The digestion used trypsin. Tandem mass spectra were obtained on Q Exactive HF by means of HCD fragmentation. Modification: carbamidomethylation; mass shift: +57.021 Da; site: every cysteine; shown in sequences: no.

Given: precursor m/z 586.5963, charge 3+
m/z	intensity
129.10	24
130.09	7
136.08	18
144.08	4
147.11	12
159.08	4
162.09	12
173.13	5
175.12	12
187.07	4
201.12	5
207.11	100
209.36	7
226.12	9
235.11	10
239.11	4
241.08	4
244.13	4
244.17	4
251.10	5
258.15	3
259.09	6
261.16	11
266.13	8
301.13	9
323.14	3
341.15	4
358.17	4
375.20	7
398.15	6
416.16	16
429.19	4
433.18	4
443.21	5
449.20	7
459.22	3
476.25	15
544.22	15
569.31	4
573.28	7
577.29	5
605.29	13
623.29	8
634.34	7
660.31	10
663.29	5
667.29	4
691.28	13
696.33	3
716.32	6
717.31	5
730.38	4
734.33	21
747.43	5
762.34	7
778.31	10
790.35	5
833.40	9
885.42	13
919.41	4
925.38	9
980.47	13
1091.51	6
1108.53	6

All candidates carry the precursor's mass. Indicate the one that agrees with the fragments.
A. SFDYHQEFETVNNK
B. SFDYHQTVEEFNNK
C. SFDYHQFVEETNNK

Chosen: C (SFDYHQFVEETNNK). Ion types: b and y; matched: 9 for A, 9 for B and 14 for C.

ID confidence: near certain
What each peak is: y1 at 147.11; y2 at 261.16; y3 at 375.20; y4 at 476.25; y5 at 605.29; y6 at 734.33; y7 at 833.40; y8 at 980.47; y9 at 1108.53; y10^2+ at 623.29; y12^2+ at 762.34; b2 at 235.11; b6 at 778.31; b7 at 925.38; y1-H2O at 129.10; y1-NH3 at 130.09; y2-NH3 at 244.13; y3-NH3 at 358.17; y4-NH3 at 459.22; y6-H2O at 716.32; y6-NH3 at 717.31; y9-NH3 at 1091.51; a2 at 207.11; int. EE-H2O at 241.08; int. EE at 259.09; int. HQ at 266.13; int. YH at 301.13; int. DYH at 416.16; int. YHQ at 429.19; int. DYHQ at 544.22; imm(Y) at 136.08